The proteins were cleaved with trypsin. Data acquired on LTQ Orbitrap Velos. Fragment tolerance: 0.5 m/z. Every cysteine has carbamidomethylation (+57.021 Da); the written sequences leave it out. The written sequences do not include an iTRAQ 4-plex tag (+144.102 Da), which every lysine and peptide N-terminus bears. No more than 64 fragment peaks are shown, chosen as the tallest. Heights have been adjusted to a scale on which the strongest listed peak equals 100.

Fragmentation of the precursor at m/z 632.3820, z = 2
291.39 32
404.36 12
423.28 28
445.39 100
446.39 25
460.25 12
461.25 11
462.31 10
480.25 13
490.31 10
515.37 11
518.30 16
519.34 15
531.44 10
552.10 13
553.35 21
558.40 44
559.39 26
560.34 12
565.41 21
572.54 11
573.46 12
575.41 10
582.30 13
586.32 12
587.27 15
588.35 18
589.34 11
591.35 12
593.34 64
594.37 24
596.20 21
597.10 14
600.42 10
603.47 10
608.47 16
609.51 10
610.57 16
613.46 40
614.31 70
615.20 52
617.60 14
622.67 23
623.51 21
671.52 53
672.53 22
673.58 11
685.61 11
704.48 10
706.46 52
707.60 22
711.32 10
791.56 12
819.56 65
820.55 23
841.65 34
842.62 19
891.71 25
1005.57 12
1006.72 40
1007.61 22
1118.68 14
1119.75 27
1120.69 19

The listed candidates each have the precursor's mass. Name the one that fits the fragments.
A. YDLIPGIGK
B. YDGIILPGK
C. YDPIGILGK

B (YDGIILPGK). How many b and y ions does each candidate match? 6 for A, 10 for B and 4 for C.

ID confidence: high
Peak identities:
ion	m/z
y1+	291.39
b2+	423.28
y3+	445.39
y3+ isotope	446.39
b3+	480.25
y4+	558.40
a4+	565.41
b4-H2O+	575.41
b4+	593.34
b4+ isotope	594.37
y5+	671.52
y5+ isotope	672.53
b5+	706.46
b5+ isotope	707.60
a6+	791.56
b6+	819.56
b6+ isotope	820.55
y7+	841.65
y7+ isotope	842.62